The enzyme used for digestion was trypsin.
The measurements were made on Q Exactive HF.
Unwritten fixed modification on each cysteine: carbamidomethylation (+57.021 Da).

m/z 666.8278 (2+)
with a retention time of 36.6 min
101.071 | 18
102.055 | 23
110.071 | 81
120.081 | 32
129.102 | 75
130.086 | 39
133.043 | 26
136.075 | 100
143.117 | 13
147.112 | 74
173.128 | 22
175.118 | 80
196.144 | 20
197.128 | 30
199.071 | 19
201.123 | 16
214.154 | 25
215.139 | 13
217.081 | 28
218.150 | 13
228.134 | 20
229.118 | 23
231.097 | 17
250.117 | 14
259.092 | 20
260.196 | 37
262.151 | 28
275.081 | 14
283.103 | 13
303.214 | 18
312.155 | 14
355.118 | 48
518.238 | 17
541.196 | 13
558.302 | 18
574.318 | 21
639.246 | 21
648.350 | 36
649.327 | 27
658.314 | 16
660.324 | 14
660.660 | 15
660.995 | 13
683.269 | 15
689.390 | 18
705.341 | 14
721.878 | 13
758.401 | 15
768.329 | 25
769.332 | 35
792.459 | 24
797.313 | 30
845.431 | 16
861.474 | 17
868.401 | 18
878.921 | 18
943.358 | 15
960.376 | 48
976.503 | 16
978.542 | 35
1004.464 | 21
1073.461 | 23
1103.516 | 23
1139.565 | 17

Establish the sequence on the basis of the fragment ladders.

The precursor has m/z 666.8278 and charge 2+, which gives a neutral mass of 1331.641 Da.

Here is the y series, read from the C-terminus and starting from water plus a proton (19.018):
y1 147.112: +128.094 = K
y2 260.196: +113.084 = L/I
y? 792.459: +532.263 = a stretch that the mass alone does not identify
y? 978.542: +186.083 = W
MH+ - last y ion: 354.11 = a stretch that the mass alone does not identify

For the b series, read from the N-terminus and start from a proton (1.007):
b? 355.118: +354.111 = a stretch that the mass alone does not identify
b? 541.196: +186.078 = W
b? 683.269: +142.073 = a mass that would fit A + A
b? 797.313: +114.044 = N
b? 960.376: +163.063 = Y
b? 1073.461: +113.085 = L/I
Interval from the last b ion to the full peptide (MH+ less H2O): 241.18 = a gap consistent with K + L/I

So far the sequence reads (354.111 Da)W(142.073 Da)NYLLK, with masses in place of the unread parts. Read L as L or I.

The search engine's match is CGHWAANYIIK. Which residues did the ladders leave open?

354.111: C[Carbamidomethyl]GH, 354.111 by calculation
142.073: AA, 142.074 by calculation
Total: 1331.644 Da calculated, 1331.641 Da from the precursor.

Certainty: 99%
Assigned peaks:
147.112: y1 +K
260.196: y2 +I
792.459: y7
978.542: y8 +W
558.302: y9++ +H
355.118: b3 +CGH
541.196: b4 +W
683.269: b6 +AA
797.313: b7 +N
960.376: b8 +Y
1073.461: b9 +I
129.102: y1-H2O
130.086: y1-NH3
943.358: b8-NH3
133.043: a1
658.314: p-NH3++
110.071: immonium H
136.075: immonium Y